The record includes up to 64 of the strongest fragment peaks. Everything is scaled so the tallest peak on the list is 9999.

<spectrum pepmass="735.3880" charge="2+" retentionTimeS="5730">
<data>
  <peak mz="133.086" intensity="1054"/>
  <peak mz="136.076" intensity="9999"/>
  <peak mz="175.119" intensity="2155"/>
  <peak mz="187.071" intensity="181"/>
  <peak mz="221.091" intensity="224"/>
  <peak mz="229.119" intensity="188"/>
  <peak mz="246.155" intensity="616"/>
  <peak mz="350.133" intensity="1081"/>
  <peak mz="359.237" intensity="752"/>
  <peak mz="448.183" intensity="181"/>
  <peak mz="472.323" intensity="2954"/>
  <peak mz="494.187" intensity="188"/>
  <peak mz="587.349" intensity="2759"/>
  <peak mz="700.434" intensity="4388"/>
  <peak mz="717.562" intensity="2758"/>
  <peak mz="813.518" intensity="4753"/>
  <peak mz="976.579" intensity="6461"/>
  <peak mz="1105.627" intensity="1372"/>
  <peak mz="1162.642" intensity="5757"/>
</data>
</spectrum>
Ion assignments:
175.12 → y1+
246.16 → y2+
359.24 → y3+
472.32 → y4+
587.35 → y5+
700.43 → y6+
813.52 → y7+
976.58 → y8+
1105.63 → y9+
1162.64 → y10+
494.19 → b5+
187.07 → internal-GQ(+0.98)
221.09 → internal-GY
229.12 → internal-LD
350.13 → internal-YGQ(+0.98)
136.08 → imm. Y
Sequences that fit: {"SGYGQ(+0.98)YLLDILAR": "confident, 99%"}
Chemical formula: C67H104N16O21 | Explained intensity: 92%

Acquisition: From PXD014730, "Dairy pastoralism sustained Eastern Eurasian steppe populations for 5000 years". Digested with trypsin. Recorded on Q Exactive.